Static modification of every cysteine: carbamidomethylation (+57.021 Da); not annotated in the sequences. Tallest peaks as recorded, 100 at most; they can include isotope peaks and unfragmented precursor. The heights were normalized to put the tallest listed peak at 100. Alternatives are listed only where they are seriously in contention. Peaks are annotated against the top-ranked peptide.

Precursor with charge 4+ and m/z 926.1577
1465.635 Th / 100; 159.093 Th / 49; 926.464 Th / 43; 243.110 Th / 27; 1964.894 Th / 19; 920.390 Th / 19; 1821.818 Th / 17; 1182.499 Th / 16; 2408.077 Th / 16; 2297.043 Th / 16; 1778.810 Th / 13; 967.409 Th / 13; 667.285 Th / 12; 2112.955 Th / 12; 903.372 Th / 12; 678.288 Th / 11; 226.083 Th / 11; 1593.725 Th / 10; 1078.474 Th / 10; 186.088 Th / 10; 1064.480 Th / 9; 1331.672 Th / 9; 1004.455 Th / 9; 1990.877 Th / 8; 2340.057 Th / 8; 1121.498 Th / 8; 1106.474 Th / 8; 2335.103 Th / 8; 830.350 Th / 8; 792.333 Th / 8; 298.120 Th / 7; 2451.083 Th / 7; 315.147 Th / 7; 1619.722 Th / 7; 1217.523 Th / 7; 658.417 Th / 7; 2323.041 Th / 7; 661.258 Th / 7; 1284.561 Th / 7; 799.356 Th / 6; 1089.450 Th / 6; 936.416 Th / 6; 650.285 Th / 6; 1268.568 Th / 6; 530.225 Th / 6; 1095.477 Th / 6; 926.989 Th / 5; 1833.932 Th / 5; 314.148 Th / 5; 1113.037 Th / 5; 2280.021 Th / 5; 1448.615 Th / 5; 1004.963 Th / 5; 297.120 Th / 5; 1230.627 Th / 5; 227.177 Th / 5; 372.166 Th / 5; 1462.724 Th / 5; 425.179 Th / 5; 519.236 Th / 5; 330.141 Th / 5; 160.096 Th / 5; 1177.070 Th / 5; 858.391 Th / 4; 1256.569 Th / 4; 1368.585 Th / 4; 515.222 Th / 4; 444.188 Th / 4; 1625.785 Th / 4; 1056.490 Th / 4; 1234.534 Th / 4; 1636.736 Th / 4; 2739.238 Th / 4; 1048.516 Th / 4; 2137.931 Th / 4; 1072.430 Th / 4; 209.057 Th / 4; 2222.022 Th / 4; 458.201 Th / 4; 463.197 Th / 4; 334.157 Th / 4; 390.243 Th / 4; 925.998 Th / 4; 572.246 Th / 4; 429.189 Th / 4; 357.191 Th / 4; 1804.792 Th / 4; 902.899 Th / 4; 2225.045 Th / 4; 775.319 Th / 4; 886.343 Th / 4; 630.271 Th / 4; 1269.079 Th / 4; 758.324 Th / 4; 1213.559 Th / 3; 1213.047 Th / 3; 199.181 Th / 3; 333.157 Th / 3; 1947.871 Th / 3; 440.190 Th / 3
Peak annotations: 530.225 -> y4; 667.285 -> y5; 830.350 -> y6; 967.409 -> y7; 1095.477 -> y8; 1182.499 -> y9; 1368.585 -> y10; 1465.635 -> y11; 1636.736 -> y12; 1821.818 -> y14; 1004.455 -> y15++; 2340.057 -> y18; 243.110 -> b2; 330.141 -> b3; 458.201 -> b4; 515.222 -> b5; 678.288 -> b6; 792.333 -> b7; 920.390 -> b8; 1106.474 -> b9; 1234.534 -> b10; 1448.615 -> y11-NH3; 1619.722 -> y12-NH3; 1804.792 -> y14-NH3; 902.899 -> y14-NH3++; 1990.877 -> y15-NH3; 2137.931 -> y16-NH3; 2323.041 -> y18-NH3; 2451.083 -> y19-NH3; 226.083 -> b2-NH3; 440.190 -> b4-H2O; 661.258 -> b6-NH3; 903.372 -> b8-NH3; 1089.450 -> b9-NH3; 1078.474 -> a9; 186.088 -> internal-QG; 314.148 -> internal-QQG; 315.147 -> internal-QW; 333.157 -> internal-GQF; 334.157 -> internal-FW; 357.191 -> internal-GQK[+43.0058]; 372.166 -> internal-WGQ; 429.189 -> internal-NQW; 463.197 -> internal-QGYN; 519.236 -> internal-GQFW; 799.356 -> internal-PWSQHY; 159.093 -> imm. W; 160.096 -> imm. W iso1; 1004.963 -> y15++ iso1
Best candidate: NQSQGYNQWQQGQFWGQK[+43.0058]PWSQHYHQGYY (fairly confident, 85%)
PTMs: carbamylation on K18
Calculated monoisotopic mass: 3700.6046 Da
Precursor error: -0.8 ppm
Bond coverage: 21 of 28
Protein match: Heterogeneous nuclear ribonucleoprotein U (HNRNPU, Q00839)

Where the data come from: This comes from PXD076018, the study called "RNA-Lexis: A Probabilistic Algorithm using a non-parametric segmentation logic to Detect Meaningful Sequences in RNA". The material is from Homo sapiens. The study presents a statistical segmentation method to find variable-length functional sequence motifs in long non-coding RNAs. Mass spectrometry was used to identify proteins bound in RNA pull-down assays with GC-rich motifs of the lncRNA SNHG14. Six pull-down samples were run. Proteins were digested with trypsin. Mass spectrometer: Orbitrap Exploris 480. Fragments with a clear isotope pattern were recalculated as singly charged ions.